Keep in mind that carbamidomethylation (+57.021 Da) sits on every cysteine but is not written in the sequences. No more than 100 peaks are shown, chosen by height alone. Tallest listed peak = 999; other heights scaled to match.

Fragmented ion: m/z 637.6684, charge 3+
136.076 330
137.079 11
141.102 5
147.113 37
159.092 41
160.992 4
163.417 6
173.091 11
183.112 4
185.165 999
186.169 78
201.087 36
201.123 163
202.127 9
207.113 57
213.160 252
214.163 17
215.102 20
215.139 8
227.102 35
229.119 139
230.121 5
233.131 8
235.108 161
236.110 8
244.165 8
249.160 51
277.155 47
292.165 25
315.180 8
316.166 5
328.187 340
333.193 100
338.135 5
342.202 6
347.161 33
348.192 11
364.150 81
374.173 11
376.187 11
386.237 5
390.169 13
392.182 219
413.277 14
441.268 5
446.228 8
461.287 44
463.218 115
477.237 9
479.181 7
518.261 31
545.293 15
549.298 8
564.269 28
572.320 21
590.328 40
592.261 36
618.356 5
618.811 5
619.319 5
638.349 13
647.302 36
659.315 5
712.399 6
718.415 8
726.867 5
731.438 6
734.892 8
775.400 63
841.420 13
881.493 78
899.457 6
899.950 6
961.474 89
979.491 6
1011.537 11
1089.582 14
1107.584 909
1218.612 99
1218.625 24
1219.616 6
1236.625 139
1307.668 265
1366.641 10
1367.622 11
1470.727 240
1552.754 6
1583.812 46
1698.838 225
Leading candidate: LVDLYAEPEYKEKWK (confidence 99%)
Share of listed intensity explained: 93% | Bond coverage: 12 of 14 | From protein: Elongation factor 2 (fusA, A0A060HQK7) | Protein positions: 208-222 | Neutral mass: 1909.983 Da | Stretches of unproven order: P8-E9, Y10-K11
Assignments: 136.076 imm. Y, 137.079 imm. Y isotope, 147.113 y1, 159.092 imm. W, 173.091 internal AE-CO, 185.165 a2, 186.169 a2 isotope, 201.087 internal AE, 201.123 internal DL-CO, 202.127 internal DL-CO isotope, 207.113 internal YA-CO, 213.160 b2, 214.163 b2 isotope, 215.102 internal VD, 227.102 internal EP, 229.119 internal DL, 230.121 internal DL isotope, 235.108 internal YA, 236.110 internal YA isotope, 249.160 internal LY-CO, 277.155 internal LY, 292.165 internal YK, 315.180 y2-H2O, 316.166 y2-NH3, 328.187 b3, 333.193 y2, 348.192 internal LYA, 364.150 internal YAE, 386.237 internal KEK, 390.169 internal PEY, 392.182 internal DLY, 413.277 a4, 441.268 b4, 461.287 y3, 463.218 internal DLYA, 477.237 internal LYAE, 518.261 internal PEYK, 545.293 y8-H2O 2+, 572.320 y4-H2O, 590.328 y4, 618.811 y9 2+, 647.302 internal PEYKE, 726.867 y11-H2O 2+, 775.400 internal PEYKEK, 881.493 y6, 899.457 y14 2+, 1089.582 y8-H2O, 1107.584 y8, 1218.612 y9-H2O, 1219.616 y9-H2O isotope, 1236.625 y9, 1307.668 y10, 1470.727 y11, 1583.812 y12, 1698.838 y13

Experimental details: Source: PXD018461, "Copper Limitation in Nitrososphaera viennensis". Derived from Nitrososphaera viennensis EN76. Conditions of this sample: strain: EN76; material: cells; treatment: copper limitation (TETA chelator); time: 13 days; extract: TRIzol protein extract. Protein cleavage by trypsin. Instrument | Q Exactive Plus. Note that fragments of known charge are reported as if singly charged.